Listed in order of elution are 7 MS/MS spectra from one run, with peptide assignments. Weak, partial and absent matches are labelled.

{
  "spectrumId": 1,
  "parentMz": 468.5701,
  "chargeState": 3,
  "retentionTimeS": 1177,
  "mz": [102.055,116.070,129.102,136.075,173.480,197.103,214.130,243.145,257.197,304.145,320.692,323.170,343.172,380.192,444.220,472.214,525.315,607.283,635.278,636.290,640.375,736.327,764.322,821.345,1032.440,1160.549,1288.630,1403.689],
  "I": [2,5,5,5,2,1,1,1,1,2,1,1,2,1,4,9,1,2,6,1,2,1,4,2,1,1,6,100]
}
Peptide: GREEYEGPNKKP (prob. 0.99)
Modifications: none
Formula: C60H94N18O21
Protein match: Splicing factor, proline- and glutamine-rich (SFPQ, P23246)
Fragment matches:
102.06	Imm-E
116.07	y1
136.08	Imm-Y
197.10	b2-NH3
214.13	b2
320.69	y6²⁺
343.17	b3
444.22	a4
472.21	b4
607.28	a5
635.28	b5
640.38	y6
736.33	a6
764.32	b6
821.35	b7
1032.44	b9
1288.63	b11
1403.69	precursor

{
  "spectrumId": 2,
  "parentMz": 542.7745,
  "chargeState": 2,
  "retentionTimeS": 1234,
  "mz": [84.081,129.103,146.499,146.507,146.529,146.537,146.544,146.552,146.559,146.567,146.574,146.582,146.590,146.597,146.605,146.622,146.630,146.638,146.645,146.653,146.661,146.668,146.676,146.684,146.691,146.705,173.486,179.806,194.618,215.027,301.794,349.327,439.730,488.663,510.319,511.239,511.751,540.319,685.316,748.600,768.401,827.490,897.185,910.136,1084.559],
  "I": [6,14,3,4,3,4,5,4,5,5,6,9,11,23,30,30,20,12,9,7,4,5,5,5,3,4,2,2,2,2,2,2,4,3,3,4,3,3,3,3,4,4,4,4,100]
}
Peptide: none found

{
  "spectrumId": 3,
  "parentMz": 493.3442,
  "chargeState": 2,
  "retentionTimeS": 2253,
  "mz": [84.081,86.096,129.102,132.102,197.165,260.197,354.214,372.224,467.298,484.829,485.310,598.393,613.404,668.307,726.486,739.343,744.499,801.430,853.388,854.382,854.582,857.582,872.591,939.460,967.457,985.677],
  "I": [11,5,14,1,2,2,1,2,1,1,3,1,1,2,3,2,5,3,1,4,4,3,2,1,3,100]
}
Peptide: KALATKLKL (prob. 0.35); KIGSKVIKI (prob. 0.35); KVKEKLKI (prob. 0.20)
Fragment matches, taking the likeliest candidate:
84.08	Imm-K-NH3
86.10	Imm-L/I
132.10	y1
260.20	y2
467.30	b5-H2O
484.83	precursor-NH3²⁺
485.31	b5
613.40	b6
726.49	b7
854.58	b8
857.58	y8
985.68	precursor

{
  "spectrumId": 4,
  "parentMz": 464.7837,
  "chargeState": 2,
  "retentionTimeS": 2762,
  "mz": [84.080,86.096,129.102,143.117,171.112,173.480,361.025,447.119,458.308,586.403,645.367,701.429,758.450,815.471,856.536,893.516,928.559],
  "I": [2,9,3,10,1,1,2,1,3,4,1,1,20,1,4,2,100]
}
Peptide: GIGDKIRGI (prob. 0.95)
Modifications: none
Formula: C40H73N13O12
Protein match: ATP synthase F(1) complex subunit gamma, mitochondrial (ATP5F1C, P36542)
Fragment matches:
84.08	Imm-K-NH3
86.10	Imm-L/I
143.12	a2
171.11	b2
458.31	y4
586.40	y5
701.43	y6
758.45	y7
928.56	precursor

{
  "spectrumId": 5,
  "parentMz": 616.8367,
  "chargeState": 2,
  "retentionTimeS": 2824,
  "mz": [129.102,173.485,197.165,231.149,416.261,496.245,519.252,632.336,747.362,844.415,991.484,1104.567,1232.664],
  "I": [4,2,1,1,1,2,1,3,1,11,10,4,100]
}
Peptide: KIFPDSEQRL (prob. 0.99)
Modifications: none
Formula: C55H89N15O17
Protein match: NEDD4-binding protein 1 (N4BP1, O75113)
Fragment matches:
416.26	y3
496.25	y8²⁺
632.34	y5
747.36	y6
844.42	y7
991.48	y8
1104.57	y9
1232.66	precursor

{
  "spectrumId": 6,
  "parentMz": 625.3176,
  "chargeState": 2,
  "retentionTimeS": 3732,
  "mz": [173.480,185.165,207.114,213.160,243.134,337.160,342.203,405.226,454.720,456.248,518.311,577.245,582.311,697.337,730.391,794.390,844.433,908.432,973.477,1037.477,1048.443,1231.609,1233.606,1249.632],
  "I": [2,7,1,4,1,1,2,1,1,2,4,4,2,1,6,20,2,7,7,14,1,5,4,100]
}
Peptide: VLENPDFM(ox)RL (prob. 0.99)
Modifications: oxidation on M8
Formula: C55H88N14O17S
Protein match: Ankyrin repeat and LEM domain-containing protein 2 (ANKLE2, Q86XL3)
Fragment matches:
185.17	a2
213.16	b2
342.20	b3
454.72	y7²⁺
456.25	b4
518.31	y4-CH4SO
582.31	y4
697.34	y5
730.39	y6-CH4SO
794.39	y6
844.43	y7-CH4SO
908.43	y7
973.48	y8-CH4SO
1037.48	y8
1249.63	precursor

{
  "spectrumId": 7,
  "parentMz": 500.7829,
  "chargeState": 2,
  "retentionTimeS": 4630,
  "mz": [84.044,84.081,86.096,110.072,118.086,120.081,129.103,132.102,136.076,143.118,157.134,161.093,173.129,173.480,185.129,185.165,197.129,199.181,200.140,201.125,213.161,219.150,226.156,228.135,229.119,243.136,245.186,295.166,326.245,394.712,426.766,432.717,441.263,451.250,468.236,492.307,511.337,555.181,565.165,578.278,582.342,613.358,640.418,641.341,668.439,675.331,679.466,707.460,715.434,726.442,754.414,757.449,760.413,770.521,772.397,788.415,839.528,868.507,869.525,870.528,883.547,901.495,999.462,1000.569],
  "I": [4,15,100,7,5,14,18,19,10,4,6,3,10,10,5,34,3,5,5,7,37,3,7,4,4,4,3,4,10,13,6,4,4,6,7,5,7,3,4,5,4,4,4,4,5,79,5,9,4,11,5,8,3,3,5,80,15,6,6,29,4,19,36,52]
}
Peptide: none found

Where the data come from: The sample derives from Homo sapiens. The study characterises the HLA class I immunopeptidome of an Ewing sarcoma cell line expressing HLA-A*02:01 to find presented epitopes of the tumour-associated antigen LOXHD1. Cells were analysed before and after interferon gamma exposure, and the eluted peptides were fractionated into pools before LC-MS. The sample: run type: fraction series; strain: SK-N-MC expressing HLA-A*02:01; material: cells; health: Ewing sarcoma; treatment: untreated; extract: HLA class I peptides (bb7.2 immunoprecipitation); fraction: 8. Digestion enzyme: none used. These spectra were measured on Orbitrap Fusion.